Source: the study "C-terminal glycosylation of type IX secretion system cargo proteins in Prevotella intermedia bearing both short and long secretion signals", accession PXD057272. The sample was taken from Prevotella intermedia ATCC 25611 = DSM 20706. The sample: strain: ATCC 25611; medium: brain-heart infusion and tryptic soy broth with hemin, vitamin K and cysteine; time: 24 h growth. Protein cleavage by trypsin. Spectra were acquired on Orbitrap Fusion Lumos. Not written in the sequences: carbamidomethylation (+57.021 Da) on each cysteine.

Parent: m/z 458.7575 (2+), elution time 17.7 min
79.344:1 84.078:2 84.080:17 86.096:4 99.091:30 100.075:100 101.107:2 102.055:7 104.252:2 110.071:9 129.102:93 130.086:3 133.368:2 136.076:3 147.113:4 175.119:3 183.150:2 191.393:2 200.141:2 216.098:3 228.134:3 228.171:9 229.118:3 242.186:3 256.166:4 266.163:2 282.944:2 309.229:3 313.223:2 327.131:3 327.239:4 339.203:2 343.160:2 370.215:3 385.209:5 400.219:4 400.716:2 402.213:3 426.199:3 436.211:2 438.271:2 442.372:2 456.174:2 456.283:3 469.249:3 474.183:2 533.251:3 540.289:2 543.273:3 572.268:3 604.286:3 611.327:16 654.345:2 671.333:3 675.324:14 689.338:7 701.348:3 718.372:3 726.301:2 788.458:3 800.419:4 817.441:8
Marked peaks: 175.119 is y(1) +R | 533.251 is y(4) +PNM[Oxidation] | 604.286 is y(5) +A | 675.324 is y(6) +A | 402.213 is y(7)(2+) +K | 242.186 is b(2) +LK | 313.223 is b(3) +A | 469.249 is y(4)-CH4SO | 540.289 is y(5)-CH4SO | 611.327 is y(6)-CH4SO | 370.215 is y(7)-CH4SO(2+) | 84.080 is imm. K-NH3 | 86.096 is imm. L/I | 101.107 is imm. K
Possible identities:
1. LKAAPNM[Oxidation]R (confidence 50%)
2. VK[Methyl]AAPNM[Oxidation]R (confidence 10%)
3. anything else (confidence 40%)
More than one peptide fits the precursor and some of the fragments.
Measured neutral mass: 915.500 Da